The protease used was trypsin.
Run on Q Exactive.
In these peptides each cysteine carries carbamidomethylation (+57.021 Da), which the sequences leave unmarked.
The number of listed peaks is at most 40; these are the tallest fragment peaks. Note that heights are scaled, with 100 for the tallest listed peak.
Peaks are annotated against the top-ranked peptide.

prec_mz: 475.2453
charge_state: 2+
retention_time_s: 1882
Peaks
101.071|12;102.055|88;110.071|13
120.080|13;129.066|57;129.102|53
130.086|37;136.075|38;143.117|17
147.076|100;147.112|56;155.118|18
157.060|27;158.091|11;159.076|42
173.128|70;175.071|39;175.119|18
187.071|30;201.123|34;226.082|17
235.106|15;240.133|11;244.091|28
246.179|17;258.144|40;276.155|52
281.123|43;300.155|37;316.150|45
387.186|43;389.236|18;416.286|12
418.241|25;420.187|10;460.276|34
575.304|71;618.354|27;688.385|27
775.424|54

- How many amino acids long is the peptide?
  Its length is 9 residues.

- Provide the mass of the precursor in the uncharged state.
  948.476 Da, from (m/z − 1.00728) × 2.

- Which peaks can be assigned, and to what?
  147.11 -> y1 | 276.16 -> y2 | 389.24 -> y3 | 460.28 -> y4 | 575.30 -> y5 | 688.39 -> y6 | 775.42 -> y7 | 175.07 -> b2 | 129.10 -> y1-H2O | 130.09 -> y1-NH3 | 258.14 -> y2-H2O | 157.06 -> b2-H2O | 244.09 -> b3-H2O | 147.08 -> a2 | 159.08 -> int DA-CO | 173.13 -> int SI-CO | 187.07 -> int DA | 201.12 -> int SI | 300.16 -> int IDA | 316.15 -> int SID | 387.19 -> int SIDA | 102.06 -> imm E

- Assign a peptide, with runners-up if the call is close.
  SSSIDAIEK, 99%

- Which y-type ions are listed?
  y1, y2, y3, y4, y5, y6 and y7.